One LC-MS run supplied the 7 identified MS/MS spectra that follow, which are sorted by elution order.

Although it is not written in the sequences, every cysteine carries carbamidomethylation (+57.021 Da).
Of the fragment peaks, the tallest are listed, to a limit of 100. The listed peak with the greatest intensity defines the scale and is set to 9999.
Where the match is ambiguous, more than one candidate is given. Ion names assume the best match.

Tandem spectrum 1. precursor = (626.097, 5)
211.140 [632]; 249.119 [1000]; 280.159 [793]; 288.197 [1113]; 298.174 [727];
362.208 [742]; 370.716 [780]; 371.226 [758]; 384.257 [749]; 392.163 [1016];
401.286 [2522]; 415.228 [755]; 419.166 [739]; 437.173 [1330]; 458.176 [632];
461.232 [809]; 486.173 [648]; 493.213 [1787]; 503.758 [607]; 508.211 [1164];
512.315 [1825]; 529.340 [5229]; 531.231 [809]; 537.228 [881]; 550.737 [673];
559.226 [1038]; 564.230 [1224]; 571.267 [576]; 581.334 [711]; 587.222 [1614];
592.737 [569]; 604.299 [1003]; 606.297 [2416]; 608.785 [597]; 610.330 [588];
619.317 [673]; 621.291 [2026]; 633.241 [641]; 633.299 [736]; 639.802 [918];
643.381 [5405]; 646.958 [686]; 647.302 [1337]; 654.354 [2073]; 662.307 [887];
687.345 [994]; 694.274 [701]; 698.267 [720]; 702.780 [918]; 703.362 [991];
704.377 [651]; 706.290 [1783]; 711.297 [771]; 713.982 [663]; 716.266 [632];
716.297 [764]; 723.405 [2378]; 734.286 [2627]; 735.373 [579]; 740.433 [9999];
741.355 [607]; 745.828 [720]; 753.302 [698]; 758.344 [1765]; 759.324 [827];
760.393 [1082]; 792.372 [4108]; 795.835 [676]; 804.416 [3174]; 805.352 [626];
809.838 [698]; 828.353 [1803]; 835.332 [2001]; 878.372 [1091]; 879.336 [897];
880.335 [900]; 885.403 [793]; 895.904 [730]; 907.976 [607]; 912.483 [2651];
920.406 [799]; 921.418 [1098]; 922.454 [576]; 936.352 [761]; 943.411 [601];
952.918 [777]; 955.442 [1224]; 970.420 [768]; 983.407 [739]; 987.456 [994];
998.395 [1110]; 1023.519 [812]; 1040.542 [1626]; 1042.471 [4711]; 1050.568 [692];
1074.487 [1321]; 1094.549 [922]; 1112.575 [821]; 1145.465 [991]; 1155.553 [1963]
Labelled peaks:
- 288.197: y2
- 401.286: y3
- 529.340: y4
- 643.381: y5
- 740.433: y6
- 370.716: y6++
- 912.483: y8
- 1040.542: y9
- 249.119: b2
- 734.286: b6
- 1145.465: b9
- 384.257: y3-NH3
- 512.315: y4-NH3
- 723.405: y6-NH3
- 362.208: y6-NH3++
- 1023.519: y9-NH3
- 1094.549: y10-NH3
- 716.266: b6-H2O
- 564.230: b9-H2O++
- 706.290: a6
- 486.173: STCH internal
- 508.211: PASHD internal
- 621.291: PASHDL internal
Matches:
#1 FTSTCHFTYPASHDLHLAQGDPNQLLR, high, 90%
Monoisotopic mass: 3125.4778 Da
Measured neutral mass: 3125.449 Da

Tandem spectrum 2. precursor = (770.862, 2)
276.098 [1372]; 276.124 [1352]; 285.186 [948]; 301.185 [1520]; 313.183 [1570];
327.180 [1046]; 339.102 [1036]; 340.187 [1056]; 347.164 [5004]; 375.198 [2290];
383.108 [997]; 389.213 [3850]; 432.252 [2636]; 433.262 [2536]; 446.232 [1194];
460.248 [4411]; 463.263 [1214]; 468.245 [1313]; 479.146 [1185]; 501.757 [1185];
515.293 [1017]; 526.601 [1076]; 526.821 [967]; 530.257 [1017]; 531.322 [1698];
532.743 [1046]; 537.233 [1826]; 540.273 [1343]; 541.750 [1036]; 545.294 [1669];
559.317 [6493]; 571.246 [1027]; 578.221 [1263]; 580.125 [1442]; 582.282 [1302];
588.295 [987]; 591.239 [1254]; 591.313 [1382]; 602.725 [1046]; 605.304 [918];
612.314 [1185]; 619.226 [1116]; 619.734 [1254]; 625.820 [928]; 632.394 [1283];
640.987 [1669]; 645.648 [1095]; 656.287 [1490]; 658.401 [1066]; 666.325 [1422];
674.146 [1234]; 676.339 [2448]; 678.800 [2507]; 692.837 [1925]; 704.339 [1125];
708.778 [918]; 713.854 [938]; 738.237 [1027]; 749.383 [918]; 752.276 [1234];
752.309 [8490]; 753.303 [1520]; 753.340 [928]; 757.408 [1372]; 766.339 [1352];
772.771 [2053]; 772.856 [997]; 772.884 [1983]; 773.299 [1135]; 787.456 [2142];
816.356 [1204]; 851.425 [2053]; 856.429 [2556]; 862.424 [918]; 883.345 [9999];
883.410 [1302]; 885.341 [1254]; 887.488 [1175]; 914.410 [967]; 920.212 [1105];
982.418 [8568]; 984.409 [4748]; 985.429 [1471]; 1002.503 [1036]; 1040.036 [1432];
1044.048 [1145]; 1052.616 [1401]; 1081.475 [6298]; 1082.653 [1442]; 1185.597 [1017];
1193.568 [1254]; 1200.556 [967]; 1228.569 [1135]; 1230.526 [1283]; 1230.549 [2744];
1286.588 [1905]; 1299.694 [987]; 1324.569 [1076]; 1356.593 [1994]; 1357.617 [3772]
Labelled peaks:
- 752.309: y6
- 883.345: y7
- 982.418: y8
- 1081.475: y9
- 1228.569: y10
- 1356.593: y12
- 678.800: y12++
- 313.183: b4
- 460.248: b5
- 559.317: b6
- 658.401: b7
- 532.743: y9-NH3++
- 285.186: a4
- 432.252: a5
- 531.322: a6
- 375.198: AGFV internal
- 389.213: IAGF internal
Matches:
#1 AIAGFVVMSEEMEK, high, 90%
Monoisotopic mass: 1539.7313 Da
Measured neutral mass: 1539.709 Da

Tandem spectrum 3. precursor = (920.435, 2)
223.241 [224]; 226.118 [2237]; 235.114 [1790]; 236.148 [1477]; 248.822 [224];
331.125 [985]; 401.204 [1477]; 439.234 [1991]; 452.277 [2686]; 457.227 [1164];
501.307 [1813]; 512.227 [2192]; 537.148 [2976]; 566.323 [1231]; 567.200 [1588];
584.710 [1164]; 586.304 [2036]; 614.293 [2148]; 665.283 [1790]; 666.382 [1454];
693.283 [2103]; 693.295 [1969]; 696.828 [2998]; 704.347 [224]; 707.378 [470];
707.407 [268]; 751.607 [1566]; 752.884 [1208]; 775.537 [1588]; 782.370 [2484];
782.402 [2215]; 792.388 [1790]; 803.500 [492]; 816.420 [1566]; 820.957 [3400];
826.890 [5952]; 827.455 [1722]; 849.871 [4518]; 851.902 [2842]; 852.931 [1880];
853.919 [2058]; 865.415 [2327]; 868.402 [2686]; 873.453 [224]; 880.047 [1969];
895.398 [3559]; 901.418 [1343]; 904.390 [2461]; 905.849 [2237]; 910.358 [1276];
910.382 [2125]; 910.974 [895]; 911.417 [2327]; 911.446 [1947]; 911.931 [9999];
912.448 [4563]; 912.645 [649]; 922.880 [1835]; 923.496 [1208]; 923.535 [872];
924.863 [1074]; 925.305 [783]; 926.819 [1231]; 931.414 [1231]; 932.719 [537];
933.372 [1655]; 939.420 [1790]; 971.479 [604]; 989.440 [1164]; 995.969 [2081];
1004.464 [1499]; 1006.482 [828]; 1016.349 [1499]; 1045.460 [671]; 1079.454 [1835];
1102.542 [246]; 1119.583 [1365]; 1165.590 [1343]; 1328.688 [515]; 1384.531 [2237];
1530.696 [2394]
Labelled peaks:
- 512.227: y4
- 989.440: y8
- 1102.542: y9
- 851.902: y14++
- 235.114: b2
- 1165.590: b10
- 1530.696: b13
- 911.446: prec-H2O++
- 911.931: prec-NH3++
Matches:
#1 HPFIQDLISNYSDYK, high, 90%
Monoisotopic mass: 1838.8839 Da
Measured neutral mass: 1838.855 Da

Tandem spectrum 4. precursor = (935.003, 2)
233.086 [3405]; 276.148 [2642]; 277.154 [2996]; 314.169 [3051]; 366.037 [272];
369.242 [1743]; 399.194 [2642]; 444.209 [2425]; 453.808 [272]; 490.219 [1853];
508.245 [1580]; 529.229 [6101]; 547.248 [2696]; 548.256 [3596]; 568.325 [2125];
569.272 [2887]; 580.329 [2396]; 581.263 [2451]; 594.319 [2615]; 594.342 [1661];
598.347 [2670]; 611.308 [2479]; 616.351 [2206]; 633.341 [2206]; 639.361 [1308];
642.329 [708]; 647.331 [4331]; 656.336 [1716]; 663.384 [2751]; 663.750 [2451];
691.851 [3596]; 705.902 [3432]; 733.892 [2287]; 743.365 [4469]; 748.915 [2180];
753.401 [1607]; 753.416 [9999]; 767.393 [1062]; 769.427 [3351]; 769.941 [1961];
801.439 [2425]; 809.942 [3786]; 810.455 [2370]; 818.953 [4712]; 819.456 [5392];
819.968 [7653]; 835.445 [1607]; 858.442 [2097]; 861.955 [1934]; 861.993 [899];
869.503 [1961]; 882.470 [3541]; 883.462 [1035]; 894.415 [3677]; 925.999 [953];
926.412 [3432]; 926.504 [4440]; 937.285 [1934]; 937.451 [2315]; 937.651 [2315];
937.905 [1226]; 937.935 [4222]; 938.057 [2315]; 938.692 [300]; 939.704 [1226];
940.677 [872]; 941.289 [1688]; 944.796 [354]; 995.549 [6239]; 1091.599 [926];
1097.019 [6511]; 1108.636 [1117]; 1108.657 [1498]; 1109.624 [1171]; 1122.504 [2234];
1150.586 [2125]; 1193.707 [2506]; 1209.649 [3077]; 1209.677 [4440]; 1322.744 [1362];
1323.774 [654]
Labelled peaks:
- 616.351: y5
- 753.416: y6
- 882.470: y7
- 995.549: y8
- 1108.636: y9
- 1209.677: y10
- 1322.744: y11
- 769.427: y13++
- 818.953: y14++
- 547.248: b5
- 861.955: b15++
- 598.347: y5-H2O
- 1091.599: y9-NH3
- 809.942: y14-H2O++
- 810.455: y14-NH3++
- 642.329: b6-H2O
- 743.365: b7-H2O
- 925.999: prec-H2O++
- 926.504: prec-NH3++
- 508.245: LEHQ internal
- 819.456: y14++ isotope
Matches:
#1 TMVQSITLLEHQLVEK, very high, 99%
Monoisotopic mass: 1868.0077 Da
Measured neutral mass: 1867.991 Da

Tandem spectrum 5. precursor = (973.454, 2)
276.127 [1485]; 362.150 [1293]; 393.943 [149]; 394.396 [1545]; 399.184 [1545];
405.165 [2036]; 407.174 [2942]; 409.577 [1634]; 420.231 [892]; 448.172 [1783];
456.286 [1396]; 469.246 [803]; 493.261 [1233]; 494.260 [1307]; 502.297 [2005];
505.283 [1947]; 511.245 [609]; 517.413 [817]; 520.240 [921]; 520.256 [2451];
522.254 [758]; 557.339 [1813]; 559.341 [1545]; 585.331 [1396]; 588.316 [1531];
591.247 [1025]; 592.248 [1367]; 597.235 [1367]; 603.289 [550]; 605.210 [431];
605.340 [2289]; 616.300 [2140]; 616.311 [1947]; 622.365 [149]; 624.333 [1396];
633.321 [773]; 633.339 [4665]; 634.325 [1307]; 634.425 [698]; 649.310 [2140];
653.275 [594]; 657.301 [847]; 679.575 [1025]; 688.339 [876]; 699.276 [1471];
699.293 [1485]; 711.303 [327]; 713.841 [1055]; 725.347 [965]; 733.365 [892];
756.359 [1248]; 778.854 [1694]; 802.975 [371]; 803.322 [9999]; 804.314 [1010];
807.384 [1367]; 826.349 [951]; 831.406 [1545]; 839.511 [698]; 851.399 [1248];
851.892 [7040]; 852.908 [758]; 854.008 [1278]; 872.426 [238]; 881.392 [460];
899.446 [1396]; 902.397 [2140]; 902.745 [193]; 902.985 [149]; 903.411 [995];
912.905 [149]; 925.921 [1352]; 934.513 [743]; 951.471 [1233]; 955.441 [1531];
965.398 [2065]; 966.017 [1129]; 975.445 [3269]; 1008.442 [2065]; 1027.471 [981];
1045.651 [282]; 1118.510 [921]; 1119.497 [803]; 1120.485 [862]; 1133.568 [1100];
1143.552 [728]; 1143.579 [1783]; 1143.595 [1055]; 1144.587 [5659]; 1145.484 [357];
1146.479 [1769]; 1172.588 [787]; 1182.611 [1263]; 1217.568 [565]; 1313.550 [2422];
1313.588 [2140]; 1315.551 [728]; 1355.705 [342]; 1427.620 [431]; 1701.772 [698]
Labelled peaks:
- 405.165: y3
- 591.247: y4
- 803.322: y6
- 902.397: y7
- 1145.484: y9
- 1313.588: y11
- 657.301: y11++
- 713.841: y12++
- 1701.772: y14
- 851.399: y14++
- 520.256: b4
- 633.339: b5
- 1143.579: b10
- 616.311: b5-NH3
- 899.446: b8-NH3
- 407.174: MFQ internal
- 511.245: PADQV internal
Matches:
#1 IMFQLPADQVPDWDDR, very high, 99%
Monoisotopic mass: 1944.9040 Da
Measured neutral mass: 1944.893 Da

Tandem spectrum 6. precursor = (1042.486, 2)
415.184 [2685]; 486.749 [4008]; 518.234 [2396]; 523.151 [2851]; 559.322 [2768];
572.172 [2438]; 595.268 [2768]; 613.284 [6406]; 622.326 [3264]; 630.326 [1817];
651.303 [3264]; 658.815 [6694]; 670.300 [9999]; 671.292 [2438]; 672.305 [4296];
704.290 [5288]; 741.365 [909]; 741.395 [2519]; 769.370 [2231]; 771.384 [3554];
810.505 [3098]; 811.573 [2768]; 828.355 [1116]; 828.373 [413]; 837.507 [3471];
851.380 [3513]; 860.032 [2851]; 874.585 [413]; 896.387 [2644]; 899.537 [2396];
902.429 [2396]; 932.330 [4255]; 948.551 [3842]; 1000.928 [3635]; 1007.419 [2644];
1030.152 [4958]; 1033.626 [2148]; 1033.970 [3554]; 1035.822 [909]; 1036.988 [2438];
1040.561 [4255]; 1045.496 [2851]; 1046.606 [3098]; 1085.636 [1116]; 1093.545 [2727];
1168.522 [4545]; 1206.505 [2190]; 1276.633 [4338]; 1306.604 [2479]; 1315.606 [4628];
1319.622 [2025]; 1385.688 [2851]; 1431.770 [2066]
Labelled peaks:
- 518.234: y5
- 828.373: y7
- 1315.606: y11
- 613.284: b6
- 670.300: b7
- 769.370: b8
- 1093.545: b11
- 595.268: b6-H2O
- 1033.970: prec-NH3++
Matches:
#1 [-17.0265]-QLSATEGVPQVYYFGPCGK, high, 90%
Monoisotopic mass: 2082.9721 Da
Measured neutral mass: 2082.957 Da

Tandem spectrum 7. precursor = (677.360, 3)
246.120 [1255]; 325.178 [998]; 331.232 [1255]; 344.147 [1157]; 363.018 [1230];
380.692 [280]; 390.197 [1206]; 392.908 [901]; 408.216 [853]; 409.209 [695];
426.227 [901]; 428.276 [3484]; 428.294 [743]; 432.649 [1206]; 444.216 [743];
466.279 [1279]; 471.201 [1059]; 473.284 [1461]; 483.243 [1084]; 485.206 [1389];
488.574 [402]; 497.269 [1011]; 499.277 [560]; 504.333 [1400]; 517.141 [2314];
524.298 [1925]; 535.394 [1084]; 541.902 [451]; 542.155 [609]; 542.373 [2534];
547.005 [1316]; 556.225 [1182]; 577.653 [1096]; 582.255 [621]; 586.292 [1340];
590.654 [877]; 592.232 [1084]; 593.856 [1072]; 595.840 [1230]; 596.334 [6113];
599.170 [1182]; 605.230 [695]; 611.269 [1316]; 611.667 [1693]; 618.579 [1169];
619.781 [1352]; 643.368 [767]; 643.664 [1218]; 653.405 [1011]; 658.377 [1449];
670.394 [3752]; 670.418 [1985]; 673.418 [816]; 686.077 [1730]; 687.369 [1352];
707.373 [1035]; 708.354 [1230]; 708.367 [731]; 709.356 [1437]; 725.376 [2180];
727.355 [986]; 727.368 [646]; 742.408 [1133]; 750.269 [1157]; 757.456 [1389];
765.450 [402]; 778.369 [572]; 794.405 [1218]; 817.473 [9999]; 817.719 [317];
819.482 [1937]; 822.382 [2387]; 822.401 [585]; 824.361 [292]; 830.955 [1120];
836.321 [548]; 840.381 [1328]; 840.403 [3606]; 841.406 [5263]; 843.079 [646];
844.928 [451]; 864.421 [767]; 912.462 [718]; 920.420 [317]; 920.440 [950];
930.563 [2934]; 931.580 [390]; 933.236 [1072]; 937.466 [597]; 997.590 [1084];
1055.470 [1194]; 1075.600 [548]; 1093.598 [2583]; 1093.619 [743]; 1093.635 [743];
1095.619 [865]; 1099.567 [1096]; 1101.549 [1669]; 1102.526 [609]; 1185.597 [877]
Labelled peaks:
- 331.232: y3
- 428.276: y4
- 670.418: y6
- 817.473: y7
- 930.563: y8
- 1093.635: y9
- 595.840: y10++
- 426.227: b4
- 497.269: b5
- 596.334: b6
- 725.376: b7
- 840.403: b8
- 937.466: b9
- 1075.600: y9-H2O
- 709.356: y12-NH3++
- 794.405: y14-NH3++
- 844.928: y15-NH3++
- 408.216: b4-H2O
- 409.209: b4-NH3
- 707.373: b7-H2O
- 708.354: b7-NH3
- 822.401: b8-H2O
- 920.440: b9-NH3
- 390.197: LFE internal
Matches:
#1 NPLTAVEDPYLFELPALK, very high, 99%
Monoisotopic mass: 2029.0772 Da
Measured neutral mass: 2029.058 Da

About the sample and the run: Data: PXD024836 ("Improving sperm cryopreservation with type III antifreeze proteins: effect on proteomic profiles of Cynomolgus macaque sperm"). Recorded for this sample: organism: Macaca fascicularis; material: sperm. Peptides were produced with trypsin as the protease. Measurements were performed with timsTOF Pro as the instrument.